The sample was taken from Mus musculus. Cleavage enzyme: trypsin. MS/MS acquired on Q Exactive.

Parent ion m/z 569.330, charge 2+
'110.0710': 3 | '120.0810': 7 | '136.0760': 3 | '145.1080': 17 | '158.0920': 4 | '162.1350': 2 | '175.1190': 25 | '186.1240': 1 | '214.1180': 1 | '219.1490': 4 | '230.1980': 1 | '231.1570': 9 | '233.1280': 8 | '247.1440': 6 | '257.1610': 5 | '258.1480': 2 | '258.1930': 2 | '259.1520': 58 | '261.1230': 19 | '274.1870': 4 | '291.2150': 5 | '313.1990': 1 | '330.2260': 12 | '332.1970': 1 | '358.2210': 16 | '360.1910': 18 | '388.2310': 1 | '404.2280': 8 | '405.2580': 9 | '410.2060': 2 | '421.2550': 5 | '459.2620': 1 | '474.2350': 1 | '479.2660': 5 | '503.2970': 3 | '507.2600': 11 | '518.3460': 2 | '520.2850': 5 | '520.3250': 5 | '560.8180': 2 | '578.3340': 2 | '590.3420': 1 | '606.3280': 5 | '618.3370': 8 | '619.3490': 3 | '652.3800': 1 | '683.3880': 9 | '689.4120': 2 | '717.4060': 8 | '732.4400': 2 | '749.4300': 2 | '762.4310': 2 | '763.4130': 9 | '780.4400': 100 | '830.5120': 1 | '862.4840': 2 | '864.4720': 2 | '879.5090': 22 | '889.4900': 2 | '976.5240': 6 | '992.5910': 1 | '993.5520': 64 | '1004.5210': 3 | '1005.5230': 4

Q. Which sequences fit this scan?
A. (+144.10)-NVPYVFVR
Estimated confidence: 99%

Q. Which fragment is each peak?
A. 175.1190 y1 | 274.1870 y2 | 421.2550 y3 | 520.3250 y4 | 683.3880 y5 | 780.4400 y6 | 879.5090 y7 | 259.1520 b1 | 358.2210 b2 | 618.3370 b4 | 717.4060 b5 | 864.4720 b6 | 158.0920 y1-NH3 | 257.1610 y2-NH3 | 404.2280 y3-NH3 | 503.2970 y4-NH3 | 763.4130 y6-NH3 | 862.4840 y7-NH3 | 231.1570 a1 | 330.2260 a2 | 590.3420 a4 | 689.4120 a5 | 560.8180 precursor-NH3++ | 219.1490 internal VF-CO | 233.1280 internal PY-CO | 247.1440 internal VF | 261.1230 internal PY | 360.1910 internal VPY | 410.2060 internal YVF | 459.2620 internal VPYV | 507.2600 internal PYVF | 606.3280 internal PYVFV | 120.0810 imm F | 136.0760 imm Y | 145.1080 whole tag

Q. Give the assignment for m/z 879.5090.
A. The peak at m/z 879.5090 is y7: the last 7 residues (VPYVFVR), charge 1+.

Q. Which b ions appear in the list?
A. b1, b2, b4, b5 and b6.